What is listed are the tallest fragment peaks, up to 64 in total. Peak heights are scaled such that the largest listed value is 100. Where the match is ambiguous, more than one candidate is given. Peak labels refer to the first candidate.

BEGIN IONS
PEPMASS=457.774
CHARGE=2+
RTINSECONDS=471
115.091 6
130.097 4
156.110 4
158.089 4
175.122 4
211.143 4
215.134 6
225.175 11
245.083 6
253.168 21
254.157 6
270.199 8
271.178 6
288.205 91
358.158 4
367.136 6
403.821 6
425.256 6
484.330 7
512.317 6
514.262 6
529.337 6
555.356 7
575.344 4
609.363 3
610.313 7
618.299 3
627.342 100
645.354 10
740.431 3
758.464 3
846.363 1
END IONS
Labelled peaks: y1 175.122 | y2-17 271.178 | y2 288.205 | b3 358.158 | LERI internal 512.317 | b4 514.262 | b5-17 610.313 | b5 627.342 | b6 740.431
Top candidate: DLERILR
Estimated confidence: 0.35
Alternatives: IRIEDIR 0.25
More than one peptide fits the precursor and some of the fragments.
Observed mass: 913.533 Da

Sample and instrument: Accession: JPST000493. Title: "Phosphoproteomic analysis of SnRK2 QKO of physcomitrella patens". Sample conditions: organism: Physcomitrella patens. The protease here was trypsin. The measurements were made on TripleTOF 5600.